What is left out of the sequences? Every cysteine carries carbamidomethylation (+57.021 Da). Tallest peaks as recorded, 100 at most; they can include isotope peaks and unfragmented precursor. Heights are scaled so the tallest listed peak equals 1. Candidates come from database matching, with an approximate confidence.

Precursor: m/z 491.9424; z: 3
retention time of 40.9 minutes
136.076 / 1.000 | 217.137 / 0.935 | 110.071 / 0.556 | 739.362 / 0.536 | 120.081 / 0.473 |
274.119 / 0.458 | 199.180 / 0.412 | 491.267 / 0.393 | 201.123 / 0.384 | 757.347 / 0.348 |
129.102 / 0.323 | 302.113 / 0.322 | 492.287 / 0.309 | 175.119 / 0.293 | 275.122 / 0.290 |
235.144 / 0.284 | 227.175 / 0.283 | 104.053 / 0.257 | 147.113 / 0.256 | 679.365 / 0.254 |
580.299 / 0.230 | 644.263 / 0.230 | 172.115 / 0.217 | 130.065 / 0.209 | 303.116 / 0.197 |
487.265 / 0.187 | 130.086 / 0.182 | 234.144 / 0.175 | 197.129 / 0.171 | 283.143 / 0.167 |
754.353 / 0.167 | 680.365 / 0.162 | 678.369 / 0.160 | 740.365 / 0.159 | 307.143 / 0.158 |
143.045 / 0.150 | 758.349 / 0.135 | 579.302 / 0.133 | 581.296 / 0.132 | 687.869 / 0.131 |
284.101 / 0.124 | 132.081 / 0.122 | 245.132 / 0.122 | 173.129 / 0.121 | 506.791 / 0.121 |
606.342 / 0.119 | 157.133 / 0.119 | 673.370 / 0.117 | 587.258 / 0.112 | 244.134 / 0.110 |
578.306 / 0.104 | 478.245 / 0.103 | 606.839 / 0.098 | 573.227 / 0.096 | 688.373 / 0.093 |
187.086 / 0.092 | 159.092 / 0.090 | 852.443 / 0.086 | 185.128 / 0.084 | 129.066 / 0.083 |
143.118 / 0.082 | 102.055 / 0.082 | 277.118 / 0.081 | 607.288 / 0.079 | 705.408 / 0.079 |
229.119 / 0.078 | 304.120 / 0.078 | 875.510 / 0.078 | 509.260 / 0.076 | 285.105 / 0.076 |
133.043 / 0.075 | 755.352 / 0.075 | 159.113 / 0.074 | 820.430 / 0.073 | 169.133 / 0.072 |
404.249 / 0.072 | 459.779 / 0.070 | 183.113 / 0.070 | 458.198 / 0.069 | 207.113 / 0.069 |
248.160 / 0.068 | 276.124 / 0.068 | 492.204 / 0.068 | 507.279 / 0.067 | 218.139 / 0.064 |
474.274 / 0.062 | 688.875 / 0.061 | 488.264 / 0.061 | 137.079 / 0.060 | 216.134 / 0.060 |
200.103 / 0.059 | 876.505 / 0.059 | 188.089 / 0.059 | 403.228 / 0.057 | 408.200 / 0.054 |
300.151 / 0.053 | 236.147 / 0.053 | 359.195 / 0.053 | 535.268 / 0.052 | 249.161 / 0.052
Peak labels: imm(H) 110.071, y1-H2O 129.102, y1-NH3 130.086, imm(Y) 136.076, imm(Y) 13C 137.079, y1 147.113, y2-H2O 216.134, y2 234.144, a2 235.144, a2 13C 236.147, b2-H2O 245.132, b5(2+) 300.151, y4 404.249, int. AQHA 408.200, y10(2+) 506.791, y12(2+) 606.342, y12(2+) 13C 606.839, y13-NH3(2+) 679.365, y13(2+) 687.869, y13(2+) 13C 688.373, y13(2+) 13C2 688.875, y7 705.408, y9 875.510
Candidates, best first:
#1 VYAQHAVSTLGISK 99%
Modified residues: none
Chemical formula: C66H108N18O20
Calculated mass: 1472.7987 Da
Intensity explained: 26%
Bonds covered: 8 of 13
Source protein: Inactive hydroxysteroid dehydrogenase-like protein 1 (Hsdl1, Q8BTX9)
Residues: 274-287

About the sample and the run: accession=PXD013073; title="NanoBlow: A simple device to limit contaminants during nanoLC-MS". The sample comes from Mus musculus. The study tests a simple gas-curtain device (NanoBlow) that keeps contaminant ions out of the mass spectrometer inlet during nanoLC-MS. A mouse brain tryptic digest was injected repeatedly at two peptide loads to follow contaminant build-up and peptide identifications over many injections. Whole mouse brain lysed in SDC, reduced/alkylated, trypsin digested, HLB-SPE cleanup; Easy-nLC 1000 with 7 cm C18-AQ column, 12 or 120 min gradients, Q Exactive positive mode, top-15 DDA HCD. Peptides were generated by digestion with trypsin. MS2 spectra: HCD, acquired on Q Exactive.